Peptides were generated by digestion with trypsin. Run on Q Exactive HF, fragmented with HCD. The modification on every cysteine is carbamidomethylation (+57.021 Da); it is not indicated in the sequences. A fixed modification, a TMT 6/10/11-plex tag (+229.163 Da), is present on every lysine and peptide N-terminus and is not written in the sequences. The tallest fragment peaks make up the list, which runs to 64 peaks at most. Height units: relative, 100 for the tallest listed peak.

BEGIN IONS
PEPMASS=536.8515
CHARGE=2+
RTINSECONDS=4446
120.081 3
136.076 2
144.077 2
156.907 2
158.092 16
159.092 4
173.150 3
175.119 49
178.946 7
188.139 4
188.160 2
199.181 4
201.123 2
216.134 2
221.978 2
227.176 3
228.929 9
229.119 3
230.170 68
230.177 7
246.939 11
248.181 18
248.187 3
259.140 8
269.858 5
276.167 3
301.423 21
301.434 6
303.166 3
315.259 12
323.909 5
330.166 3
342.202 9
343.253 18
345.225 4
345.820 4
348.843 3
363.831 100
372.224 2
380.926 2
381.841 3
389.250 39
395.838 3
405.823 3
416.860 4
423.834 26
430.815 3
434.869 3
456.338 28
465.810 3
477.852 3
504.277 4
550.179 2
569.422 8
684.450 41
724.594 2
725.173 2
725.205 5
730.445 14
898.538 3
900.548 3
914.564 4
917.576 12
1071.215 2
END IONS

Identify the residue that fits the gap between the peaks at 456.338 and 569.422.
The spacing comes out at 113.084. That corresponds to leucine or isoleucine (L/I), residue mass 113.084.

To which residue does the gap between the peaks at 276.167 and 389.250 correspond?
Gap 113.083: leucine or isoleucine (L/I), residue mass 113.084.

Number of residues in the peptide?
Number of residues: 7.

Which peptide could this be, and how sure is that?
#1 ILIDLTR (high)
#2 ILLDLTR (very low)
I/L variants: identical fragment masses.

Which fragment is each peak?
158.092 is y1-NH3 | 175.119 is y1 | 230.170 is whole tag | 259.140 is y2-NH3 | 276.167 is y2 | 315.259 is a1 | 330.166 is int(DLT) | 342.202 is int(LID) | 343.253 is b1 | 372.224 is y3-NH3 | 389.250 is y3 | 456.338 is b2 | 504.277 is y4 | 569.422 is b3 | 684.450 is b4 | 730.445 is y6

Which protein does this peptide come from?
Hexokinase HKDC1 (Hkdc1, Q91W97), residues 754 to 760; the same sequence is also encoded elsewhere (other genes: 1).

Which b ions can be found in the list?
b1, b2, b3 and b4.

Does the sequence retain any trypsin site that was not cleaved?
There are none.